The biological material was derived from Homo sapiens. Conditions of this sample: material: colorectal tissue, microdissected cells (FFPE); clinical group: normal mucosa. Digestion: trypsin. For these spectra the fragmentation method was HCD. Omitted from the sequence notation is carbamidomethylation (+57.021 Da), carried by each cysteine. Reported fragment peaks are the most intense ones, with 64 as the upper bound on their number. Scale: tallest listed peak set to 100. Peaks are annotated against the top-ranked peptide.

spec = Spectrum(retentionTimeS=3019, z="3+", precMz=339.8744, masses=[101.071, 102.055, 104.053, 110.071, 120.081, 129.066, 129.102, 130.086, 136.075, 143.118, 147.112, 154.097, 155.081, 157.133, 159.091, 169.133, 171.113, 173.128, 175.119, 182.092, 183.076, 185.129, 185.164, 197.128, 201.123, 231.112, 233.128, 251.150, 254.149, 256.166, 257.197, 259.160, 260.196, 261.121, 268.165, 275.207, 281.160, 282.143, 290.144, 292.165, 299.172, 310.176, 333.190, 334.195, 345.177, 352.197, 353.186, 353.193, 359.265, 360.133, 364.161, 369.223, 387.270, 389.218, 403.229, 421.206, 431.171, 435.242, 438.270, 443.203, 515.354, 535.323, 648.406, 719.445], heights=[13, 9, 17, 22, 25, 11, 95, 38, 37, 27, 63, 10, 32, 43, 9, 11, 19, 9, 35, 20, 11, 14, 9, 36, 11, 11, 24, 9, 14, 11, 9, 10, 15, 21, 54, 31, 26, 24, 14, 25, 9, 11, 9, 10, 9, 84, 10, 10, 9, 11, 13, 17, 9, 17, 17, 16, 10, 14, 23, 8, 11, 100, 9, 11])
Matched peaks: 147.11 y1, 275.21 y2, 438.27 y3, 535.32 y4, 268.17 y4^2+, 648.41 y5, 719.45 y6, 299.17 b3, 129.10 y1-H2O, 130.09 y1-NH3, 257.20 y2-H2O, 182.09 b2-H2O, 183.08 b2-NH3, 281.16 b3-H2O, 282.14 b3-NH3, 352.20 b4-H2O, 101.07 a1, 334.20 precursor-NH3^3+, 143.12 AV-CO internal, 157.13 AL-CO internal, 171.11 AV internal, 185.13 AL internal, 233.13 PY-CO internal, 261.12 PY internal, 292.17 YK internal, 389.22 PYK internal, 136.08 immonium Y
Possible identities:
* QAVALPYKK (99%)
PTMs: none
Molecular formula: C48H80N12O12
Bonds covered: 6 of 8
From protein: Mucin-2 (MUC2, Q02817)
Residues: 4677-4685
Precursor neutral mass: 1016.601 Da
Residues whose order the peaks leave open: Q1-V3